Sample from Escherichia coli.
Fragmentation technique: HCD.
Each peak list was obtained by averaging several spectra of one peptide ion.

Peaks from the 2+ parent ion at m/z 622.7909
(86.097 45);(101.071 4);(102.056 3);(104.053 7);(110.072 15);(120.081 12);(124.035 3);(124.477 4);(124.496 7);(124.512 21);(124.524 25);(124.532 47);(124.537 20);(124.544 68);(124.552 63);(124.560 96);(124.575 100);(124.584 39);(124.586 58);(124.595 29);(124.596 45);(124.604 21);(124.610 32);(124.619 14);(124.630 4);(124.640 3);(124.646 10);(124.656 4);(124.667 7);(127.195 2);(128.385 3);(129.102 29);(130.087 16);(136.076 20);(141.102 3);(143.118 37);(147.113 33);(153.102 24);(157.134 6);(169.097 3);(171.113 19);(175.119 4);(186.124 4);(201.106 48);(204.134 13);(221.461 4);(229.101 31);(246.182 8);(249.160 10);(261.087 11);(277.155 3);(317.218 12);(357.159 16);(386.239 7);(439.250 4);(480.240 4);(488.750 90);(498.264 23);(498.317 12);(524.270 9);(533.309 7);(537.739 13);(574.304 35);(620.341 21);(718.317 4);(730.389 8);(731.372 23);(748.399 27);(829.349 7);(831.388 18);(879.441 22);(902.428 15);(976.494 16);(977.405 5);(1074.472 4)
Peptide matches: {"VAPMQSFS(ph)LGK": 0.75, "VAPMQS(ph)FSLGK": 0.20}
Protein: Cytoskeleton protein RodZ (rodZ, P27434)
Matched peaks (top candidate): 86.097: L/I immonium; 101.071: Q immonium; 104.053: M immonium; 120.081: F immonium; 129.102: y1-18; 130.087: y1-17; 143.118: a2; 147.113: y1; 153.102: b2-18; 171.113: b2; 186.124: y2-18; 204.134: y2; 317.218: y3; 357.159: int PMQ; 386.239: y4-98; 488.750: y9-98^2; 524.270: y10-98^2; 533.309: y5-98; 537.739: y9^2; 620.341: y6-98; 718.317: y6; 748.399: y7-98; 829.349: y7-17; 879.441: y8-98; 976.494: y9-98; 1074.472: y9